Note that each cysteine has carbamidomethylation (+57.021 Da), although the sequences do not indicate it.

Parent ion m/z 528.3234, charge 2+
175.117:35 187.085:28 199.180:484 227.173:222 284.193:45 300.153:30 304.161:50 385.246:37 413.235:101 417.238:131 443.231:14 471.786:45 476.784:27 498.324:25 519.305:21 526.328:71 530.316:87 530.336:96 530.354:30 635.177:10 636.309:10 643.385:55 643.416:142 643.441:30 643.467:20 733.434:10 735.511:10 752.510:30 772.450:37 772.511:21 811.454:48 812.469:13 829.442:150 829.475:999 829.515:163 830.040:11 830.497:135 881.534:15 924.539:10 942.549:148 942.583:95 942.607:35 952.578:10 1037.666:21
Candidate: LLGELLLER (confidence 99%)
PTMs: none
Matched intensity: 72%
Backbone bonds with an ion: 8 of 8
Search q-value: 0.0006
Observed mass: 1054.632 Da
Order taken from the database: none
Ion assignments:
y1	175.117
a2	199.180
b2	227.173
b3	284.193
internal LGE	300.153
y2	304.161
b4	413.235
y3	417.238
y8^2	471.786
a5	498.324
b5	526.328
y4	530.336
y5	643.416
y6	772.450
y7-H2O	811.454
y7	829.475
b8	881.534
y8-H2O	924.539
y8	942.549

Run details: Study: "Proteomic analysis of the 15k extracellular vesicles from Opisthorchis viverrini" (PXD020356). Origin (species): Opisthorchis viverrini. Recorded for this sample: material: extracellular vesicles pelleting at 15,000 g (microvesicles); extract: EV cargo (luminal) proteins. Protein digestion was performed with trypsin. Note that the instrument was TripleTOF 6600.